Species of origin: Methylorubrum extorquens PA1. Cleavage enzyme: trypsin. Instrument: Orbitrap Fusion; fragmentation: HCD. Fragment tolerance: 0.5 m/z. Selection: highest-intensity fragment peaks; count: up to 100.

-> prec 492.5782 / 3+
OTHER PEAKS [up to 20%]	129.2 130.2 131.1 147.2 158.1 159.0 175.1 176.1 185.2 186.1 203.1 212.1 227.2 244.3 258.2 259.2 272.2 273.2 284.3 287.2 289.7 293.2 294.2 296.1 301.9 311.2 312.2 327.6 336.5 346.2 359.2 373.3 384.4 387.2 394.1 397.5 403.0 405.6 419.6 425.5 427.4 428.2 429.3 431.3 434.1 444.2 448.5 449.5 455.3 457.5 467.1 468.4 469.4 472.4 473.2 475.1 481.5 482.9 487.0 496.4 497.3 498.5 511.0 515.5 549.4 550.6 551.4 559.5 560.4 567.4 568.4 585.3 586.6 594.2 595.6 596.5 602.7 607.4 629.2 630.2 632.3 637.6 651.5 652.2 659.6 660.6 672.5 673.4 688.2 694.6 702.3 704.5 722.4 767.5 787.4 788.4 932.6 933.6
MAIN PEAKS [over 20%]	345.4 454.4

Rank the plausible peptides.
DSRPSEDSSAIRR (prob. 0.99)

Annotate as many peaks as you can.
345.4 = y6++ | 403.0 = y7++ | 559.5 = y10++ | 454.4 = y12+++ | 359.2 = b3+ | 272.2 = b5++ | 787.4 = b7+ | 651.5 = b12++ | 427.4 = y3-NH3+ | 487.0 = prec-H2O+++ | 788.4 = b7+ 13C

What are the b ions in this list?
b3, b5, b7 and b12.

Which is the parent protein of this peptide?
Transcriptional repressor NrdR (nrdR, A9VYW5), residues 15 to 27.

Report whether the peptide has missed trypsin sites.
Missed sites: 1, after R12.

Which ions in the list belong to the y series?
y6, y7, y10 and y12.